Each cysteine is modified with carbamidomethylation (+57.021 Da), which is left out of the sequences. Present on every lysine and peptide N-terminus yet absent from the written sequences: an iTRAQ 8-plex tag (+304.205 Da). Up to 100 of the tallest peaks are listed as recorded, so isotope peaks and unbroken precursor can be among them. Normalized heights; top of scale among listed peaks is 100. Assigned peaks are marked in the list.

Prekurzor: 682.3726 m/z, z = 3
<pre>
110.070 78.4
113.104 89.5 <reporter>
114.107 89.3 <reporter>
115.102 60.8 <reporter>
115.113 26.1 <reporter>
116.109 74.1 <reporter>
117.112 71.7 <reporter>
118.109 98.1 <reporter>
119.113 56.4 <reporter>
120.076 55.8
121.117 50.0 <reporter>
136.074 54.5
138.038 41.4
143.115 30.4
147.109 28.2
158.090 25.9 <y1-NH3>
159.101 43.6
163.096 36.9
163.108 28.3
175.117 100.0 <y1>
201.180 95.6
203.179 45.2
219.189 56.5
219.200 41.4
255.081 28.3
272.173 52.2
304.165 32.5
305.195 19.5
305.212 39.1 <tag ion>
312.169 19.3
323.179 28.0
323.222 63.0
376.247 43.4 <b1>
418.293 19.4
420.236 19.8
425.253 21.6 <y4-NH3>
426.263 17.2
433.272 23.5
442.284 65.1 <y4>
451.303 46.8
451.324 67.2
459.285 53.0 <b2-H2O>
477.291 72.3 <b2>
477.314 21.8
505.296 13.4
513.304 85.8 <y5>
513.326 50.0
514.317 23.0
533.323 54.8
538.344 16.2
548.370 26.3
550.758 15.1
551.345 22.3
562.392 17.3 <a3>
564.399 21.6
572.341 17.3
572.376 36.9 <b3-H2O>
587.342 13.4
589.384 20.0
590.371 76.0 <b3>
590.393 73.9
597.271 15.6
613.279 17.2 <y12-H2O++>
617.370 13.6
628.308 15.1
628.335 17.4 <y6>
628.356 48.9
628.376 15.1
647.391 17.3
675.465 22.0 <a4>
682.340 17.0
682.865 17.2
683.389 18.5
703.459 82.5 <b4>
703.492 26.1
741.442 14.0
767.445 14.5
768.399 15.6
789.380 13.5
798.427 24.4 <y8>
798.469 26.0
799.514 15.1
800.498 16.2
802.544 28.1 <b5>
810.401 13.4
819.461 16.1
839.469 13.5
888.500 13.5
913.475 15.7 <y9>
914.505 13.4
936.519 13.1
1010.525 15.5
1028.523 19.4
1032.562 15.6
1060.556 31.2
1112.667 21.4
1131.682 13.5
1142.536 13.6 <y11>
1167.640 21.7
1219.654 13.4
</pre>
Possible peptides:
1. ATILVTNDDGIDAPGLR (confidence 99%)
Mods: only the fixed ones | Elemental formula: C81[13C]7H149N24[15N]O30 | Calculated mass: 2044.1107 Da | Mass error: -7.2 ppm | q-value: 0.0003 | Measured neutral mass: 2044.096 Da | Order not shown by the fragments: N7-D8, G10-I11, P14-L16

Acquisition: organism=Arachis hypogaea. Sample conditions: run type: fraction series; material: shell; extract: high-pH reversed-phase peptide fraction; itraq channels: mixed treatment conditions. Digestion of the proteins employed trypsin. Data were collected on TripleTOF 5600.